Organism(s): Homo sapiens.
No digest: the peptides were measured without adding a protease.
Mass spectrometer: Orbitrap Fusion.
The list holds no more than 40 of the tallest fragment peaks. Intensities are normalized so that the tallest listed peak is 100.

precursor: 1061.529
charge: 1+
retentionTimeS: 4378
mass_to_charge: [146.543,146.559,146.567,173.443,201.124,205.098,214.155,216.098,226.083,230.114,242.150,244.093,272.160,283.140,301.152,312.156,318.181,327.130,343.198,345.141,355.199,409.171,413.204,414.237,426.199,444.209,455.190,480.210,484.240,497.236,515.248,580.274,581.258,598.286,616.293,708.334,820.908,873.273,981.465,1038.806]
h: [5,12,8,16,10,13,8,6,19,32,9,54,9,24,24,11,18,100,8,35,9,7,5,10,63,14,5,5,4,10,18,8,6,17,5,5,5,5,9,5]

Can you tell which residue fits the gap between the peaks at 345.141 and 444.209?
The residue mass of valine (V) is 99.068, which matches the gap of 99.068.

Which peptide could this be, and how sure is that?
  NETVATQLW, 0.99

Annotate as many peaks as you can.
{"y1": 205.098, "a2": 216.098, "b2": 244.093, "internal-TVA": 272.160, "internal-ATQ-18": 283.140, "internal-ATQ": 301.152, "y2": 318.181, "internal-TQL": 343.198, "b3": 345.141, "internal-ATQL": 414.237, "b4-18": 426.199, "b4": 444.209, "b5-18": 497.236, "b5": 515.248, "b6-18": 598.286, "b6": 616.293}

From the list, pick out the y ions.
y1 and y2.